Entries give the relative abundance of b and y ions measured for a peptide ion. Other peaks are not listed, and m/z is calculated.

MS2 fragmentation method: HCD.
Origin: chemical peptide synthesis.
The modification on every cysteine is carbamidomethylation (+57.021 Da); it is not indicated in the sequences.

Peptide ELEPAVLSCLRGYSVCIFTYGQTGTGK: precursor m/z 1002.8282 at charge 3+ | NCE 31
147.113	6	y1
204.134	14	y2
243.134	72	b2
305.182	14	y3
362.203	33	y4
372.177	28	b3
456.725	3	y9^2+
463.251	44	y5
469.229	2	b4
530.259	3	y10^2+
540.266	11	b5
591.310	8	y6
639.335	15	b6
648.331	70	y7
666.816	3	y12^2+
752.419	5	b7
811.394	51	y8
912.442	58	y9
917.945	3	b16^2+
947.959	4	y17^2+
1004.501	5	y18^2+
1059.510	75	y10
1084.517	19	y19^2+
1128.033	49	y20^2+
1172.595	19	y11
1184.575	79	y21^2+
1234.109	27	y22^2+
1269.628	17	y23^2+
1318.154	100	y24^2+
1332.625	21	y12
1382.675	12	y25^2+
1431.694	5	y13
1518.726	6	y14

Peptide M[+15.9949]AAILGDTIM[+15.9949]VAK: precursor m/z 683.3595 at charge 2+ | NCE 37
147.113	4	y1
218.150	7	y2
219.080	100	b2
290.117	75	b3
317.218	7	y3
403.201	12	b4
464.254	12	y4
482.263	4	y9^2+
516.285	1	b5
577.338	3	y5
678.385	6	y6
789.381	1	b8
793.412	3	y7
850.434	16	y8
902.465	1	b9
963.518	13	y9
1076.602	4	y10
1147.639	3	y11
1218.676	1	y12

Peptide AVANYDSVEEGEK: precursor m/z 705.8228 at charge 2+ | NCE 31
147.113	8	y1
171.113	100	b2
242.150	25	b3
276.155	4	y2
333.177	28	y3
356.193	11	b4
462.219	28	y4
519.256	10	b5
528.230	4	y9^2+
585.251	3	y10^2+
591.262	41	y5
620.770	2	y11^2+
634.283	1	b6
670.304	1	y12^2+
690.330	20	y6
777.362	63	y7
892.389	98	y8
1055.453	62	y9
1169.496	43	y10
1240.533	74	y11
1339.601	1	y12

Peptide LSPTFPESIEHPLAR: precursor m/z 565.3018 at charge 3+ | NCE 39
175.119	16	y1
201.123	17	b2
228.650	6	y4^2+
246.156	6	y2
297.180	6	y5^2+
359.240	7	y3
361.701	2	y6^2+
399.224	7	b4
418.243	2	y7^2+
456.293	100	y4
461.759	16	y8^2+
526.280	10	y9^2+
546.292	2	b5
574.807	71	y10^2+
593.352	63	y5
648.341	11	y11^2+
698.865	1	y12^2+
722.394	41	y6
772.388	1	b7
835.478	16	y7
922.510	48	y8
1051.553	24	y9
1148.606	42	y10
1295.674	3	y11
1396.722	2	y12

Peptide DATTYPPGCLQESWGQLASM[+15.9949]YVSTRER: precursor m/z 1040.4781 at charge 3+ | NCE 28
175.119	4	y1
187.071	5	b2
288.119	4	b3
389.167	5	b4
552.230	3	b5
757.375	2	y13^2+
893.931	2	y15^2+
1022.481	5	y17^2+
1187.549	4	y20^2+
1236.076	17	y21^2+
1284.602	100	y22^2+
1366.134	10	y23^2+
1416.658	3	y24^2+

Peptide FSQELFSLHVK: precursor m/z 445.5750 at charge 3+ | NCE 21
147.113	11	y1
235.108	27	b2
246.181	4	y2
292.182	15	y5^2+
363.166	4	b3
365.716	17	y6^2+
383.240	8	y3
422.258	8	y7^2+
486.779	7	y8^2+
492.209	29	b4
496.324	8	y4
545.272	5	b9^2+
550.809	42	y9^2+
583.356	53	y5
594.325	100	y10^2+
605.293	23	b5
730.425	33	y6
843.509	8	y7
972.551	8	y8

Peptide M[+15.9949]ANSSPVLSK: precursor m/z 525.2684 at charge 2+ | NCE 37
147.113	38	y1
219.080	73	b2
234.145	87	y2
272.179	6	y5^2+
333.123	22	b3
347.229	76	y3
420.155	3	b4
446.297	9	y4
543.350	100	y5
630.382	37	y6
717.414	43	y7
816.392	87	b8
831.457	54	y8
902.494	19	y9
903.424	9	b9

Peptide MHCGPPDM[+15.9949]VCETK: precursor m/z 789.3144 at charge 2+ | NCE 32
147.113	6	y1
248.160	12	y2
269.107	100	b2
429.137	29	b3
537.234	11	y4
546.739	6	y9^2+
723.794	8	y12^2+
1092.470	16	y9
1149.491	18	y10
1309.522	25	y11

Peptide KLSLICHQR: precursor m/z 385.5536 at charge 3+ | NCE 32
175.119	26	y1
220.622	9	y3^2+
242.186	3	b2
300.637	17	y4^2+
303.178	27	y2
357.179	19	y5^2+
413.721	10	y6^2+
440.236	43	y3
442.302	7	b4
457.237	19	y7^2+
513.779	7	y8^2+
555.386	1	b5
600.267	100	y4
713.351	54	y5
826.435	17	y6
913.467	17	y7

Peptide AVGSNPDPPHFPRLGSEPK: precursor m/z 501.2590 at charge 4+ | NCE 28
147.113	8	y1
171.113	28	b2
228.134	6	b3
244.166	17	y2
315.166	2	b4
422.231	2	y11^3+
454.582	37	y12^3+
495.925	7	b14^3+
515.788	3	y9^2+
525.276	44	y14^3+
563.290	15	y15^3+
584.317	7	y10^2+
611.308	18	y17^3+
619.308	5	b18^3+
632.844	9	y11^2+
644.331	2	y18^3+
681.370	100	y12^2+
738.883	4	y13^2+
787.410	23	y14^2+

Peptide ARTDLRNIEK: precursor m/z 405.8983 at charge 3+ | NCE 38
147.113	33	y1
228.146	10	b2
276.155	4	y2
329.193	8	b3
357.206	57	b6^2+
386.737	6	y6^2+
414.228	92	b7^2+
444.220	100	b4
470.770	9	b8^2+
557.304	9	b5
713.405	5	b6

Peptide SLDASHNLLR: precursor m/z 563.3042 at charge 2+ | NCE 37
175.119	48	y1
201.123	59	b2
288.203	14	y2
316.150	55	b3
326.698	41	y5^2+
370.214	27	y6^2+
387.187	4	b4
401.287	18	y3
405.733	22	y7^2+
463.246	32	y8^2+
474.219	1	b5
515.330	59	y4
519.788	9	y9^2+
611.278	2	b6
652.389	52	y5
725.321	4	b7
739.421	63	y6
810.458	56	y7
838.405	3	b8
925.485	100	y8
951.489	1	b9
1038.569	1	y9

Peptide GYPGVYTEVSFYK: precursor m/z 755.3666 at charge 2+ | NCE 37
147.113	49	y1
221.092	13	b2
310.176	94	y2
318.145	9	b3
375.166	11	b4
457.245	47	y3
474.235	3	b5
544.277	100	y4
637.298	3	b6
643.345	49	y5
645.324	11	y11^2+
772.388	28	y6
873.435	65	y7
1036.499	81	y8
1135.567	20	y9
1192.589	51	y10
1289.641	7	y11

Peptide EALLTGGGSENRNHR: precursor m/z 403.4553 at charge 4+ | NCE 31
175.119	24	y1
201.087	12	b2
304.818	4	y7^3+
312.178	3	y2
314.171	14	b3
323.825	4	y8^3+
342.832	3	y9^3+
348.686	14	y5^2+
361.839	2	y10^3+
395.522	1	y11^3+
413.207	10	y6^2+
426.221	3	y3
427.255	3	b4
456.723	19	y7^2+
485.234	36	y8^2+
513.745	46	y9^2+
542.256	100	y10^2+
592.779	22	y11^2+